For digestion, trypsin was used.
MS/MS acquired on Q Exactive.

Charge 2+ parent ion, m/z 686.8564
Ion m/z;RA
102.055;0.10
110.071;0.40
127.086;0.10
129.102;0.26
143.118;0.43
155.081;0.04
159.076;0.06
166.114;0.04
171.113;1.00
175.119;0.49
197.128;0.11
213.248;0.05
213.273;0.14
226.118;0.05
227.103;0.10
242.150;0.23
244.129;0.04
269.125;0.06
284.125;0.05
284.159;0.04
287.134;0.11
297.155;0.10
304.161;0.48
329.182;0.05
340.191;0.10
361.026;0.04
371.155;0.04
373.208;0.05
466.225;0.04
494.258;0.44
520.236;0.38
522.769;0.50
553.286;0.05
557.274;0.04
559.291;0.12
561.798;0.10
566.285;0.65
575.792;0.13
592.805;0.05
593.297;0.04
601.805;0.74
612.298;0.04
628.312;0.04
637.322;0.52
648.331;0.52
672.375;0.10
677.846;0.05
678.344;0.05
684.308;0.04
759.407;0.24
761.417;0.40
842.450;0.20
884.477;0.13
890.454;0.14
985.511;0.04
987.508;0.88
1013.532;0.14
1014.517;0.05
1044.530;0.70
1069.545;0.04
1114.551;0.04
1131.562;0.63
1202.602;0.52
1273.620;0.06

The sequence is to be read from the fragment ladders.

The neutral mass calculated from the precursor m/z 686.8564 and charge 2+ is 1371.698 Da.

y ladder (C-terminus first), start = water + proton (19.018):
y1 175.119: +156.101 = R
y2 304.161: +129.042 = E
y4 520.236: +216.075 = a gap that may be D + T, or E + S (this step gives no order)
y5 648.331: +128.095 = K
y6 761.417: +113.086 = L/I
y7 890.454: +129.037 = E
y8 987.508: +97.054 = P
y9 1044.530: +57.022 = G
y10 1131.562: +87.032 = S
y11 1202.602: +71.040 = A
Remaining mass between the last y ion and MH+: 170.10 = a gap that may be A + V, or G + L/I (this step gives no order)

The b ladder begins at 1.007 (a proton) and is read from the N-terminus:
b2 171.113: +170.106 = a gap that may be A + V, or G + L/I (this step gives no order)
b3 242.150: +71.037 = A
b4 329.182: +87.032 = S
b(n) 612.298: +283.116 = a gap that may be P + W (this step gives no order)
b(n) 1069.545: +457.247 = a stretch of undetermined residues
The last b ion falls 285.15 short of MH+ minus water, which corresponds to a gap that may be E + R, or V + W (this step gives no order)

Partial sequence: <170.106>ASGPELK<216.075>ER. I and L are not distinguished.

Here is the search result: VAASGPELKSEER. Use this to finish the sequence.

VA accounts for the 170.106 gap (calc. 170.106).
SE accounts for the 216.075 gap (calc. 216.075).
Peptide mass: 1371.699 Da (calculated).

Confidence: firm, 99%
Peak labels: E immonium 102.055; int(GP-CO) 127.086; a(2) 143.118; int(GP) 155.081; int(AS) 159.076; b(2) 171.113; y(1) 175.119; int(PE) 227.103; b(3) 242.150; int(GPE) 284.125; y(2)-NH3 287.134; y(2) 304.161; b(4) 329.182; int(SGPE) 371.155; y(8)²⁺ 494.258; y(4) 520.236; y(9)²⁺ 522.769; y(10)-H2O²⁺ 557.274; y(10)²⁺ 566.285; y(11)²⁺ 601.805; b(7) 612.298; y(12)-H2O²⁺ 628.312; y(12)²⁺ 637.322; y(5) 648.331; p-H2O²⁺ 677.846; p-NH3²⁺ 678.344; y(6) 761.417; y(7) 890.454; y(8) 987.508; y(9) 1044.530; b(11) 1069.545; y(10) 1131.562; y(11) 1202.602